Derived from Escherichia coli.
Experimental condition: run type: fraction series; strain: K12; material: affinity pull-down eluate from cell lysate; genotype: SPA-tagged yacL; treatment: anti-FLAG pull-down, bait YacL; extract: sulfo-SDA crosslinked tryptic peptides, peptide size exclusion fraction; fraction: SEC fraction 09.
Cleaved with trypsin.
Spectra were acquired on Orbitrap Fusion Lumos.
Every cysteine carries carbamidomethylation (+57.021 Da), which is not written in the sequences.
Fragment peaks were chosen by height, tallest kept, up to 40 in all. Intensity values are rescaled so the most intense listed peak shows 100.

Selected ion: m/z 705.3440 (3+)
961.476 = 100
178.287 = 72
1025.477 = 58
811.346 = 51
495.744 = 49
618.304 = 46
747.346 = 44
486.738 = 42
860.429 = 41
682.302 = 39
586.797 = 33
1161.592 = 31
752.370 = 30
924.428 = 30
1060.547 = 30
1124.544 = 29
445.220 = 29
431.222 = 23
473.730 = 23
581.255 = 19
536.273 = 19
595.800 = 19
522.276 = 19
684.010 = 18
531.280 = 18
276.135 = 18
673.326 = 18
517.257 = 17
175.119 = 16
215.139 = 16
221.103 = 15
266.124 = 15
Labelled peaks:
y1 +R 175.119
y5 581.255
y6 +T 682.302
y7 +E 811.346
y8 +L 924.428
y9 +T 1025.477
y10 +V 1124.544
b6 752.370
b7++ +H 445.220
b8++ +T 495.744
b10++ +VT 595.800
y5-CH4SO 517.257
y6-CH4SO 618.304
y7-CH4SO 747.346
y8-CH4SO 860.429
y9-CH4SO 961.476
y10-CH4SO 1060.547
y11-CH4SO 1161.592
b8-H2O++ 486.738
b9-H2O++ 536.273
b10-H2O++ 586.797
p-CH4SO+++ 684.010
int TL 215.139
int QH 266.124
int FQ 276.135
Match: KFQYGQHTVTLETGMM[Oxidation]AR - about even, 50%; else KFQYGQHTVTLETGM[Oxidation]MAR - about even, 50%
Localization is not certain.
Neutral mass: 2113.010 Da